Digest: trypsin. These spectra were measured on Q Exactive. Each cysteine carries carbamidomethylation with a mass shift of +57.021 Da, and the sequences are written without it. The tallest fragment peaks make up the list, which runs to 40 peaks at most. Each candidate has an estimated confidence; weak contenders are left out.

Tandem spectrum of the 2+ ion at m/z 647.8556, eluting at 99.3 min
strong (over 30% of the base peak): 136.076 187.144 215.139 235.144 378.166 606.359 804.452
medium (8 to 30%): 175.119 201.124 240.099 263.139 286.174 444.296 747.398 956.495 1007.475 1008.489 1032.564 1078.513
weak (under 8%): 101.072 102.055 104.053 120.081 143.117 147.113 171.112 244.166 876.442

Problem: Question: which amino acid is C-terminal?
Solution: The residue is lysine (K).

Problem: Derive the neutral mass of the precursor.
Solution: It is 1293.697 Da, since (m/z − 1.00728) × 2 gives that value.

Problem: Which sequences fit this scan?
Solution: YVDLPTPPPAPK
Estimated probability: 99%
Also possible: nothing close

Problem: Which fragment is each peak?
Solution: 147.113: y1; 244.166: y2; 606.359: y6; 1032.564: y10; 263.139: b2; 378.166: b3; 235.144: a2; 136.076: imm(Y)

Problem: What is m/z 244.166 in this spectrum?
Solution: m/z: 244.166 | Ion: y2 | Description: the last 2 residues (PK), charge 1+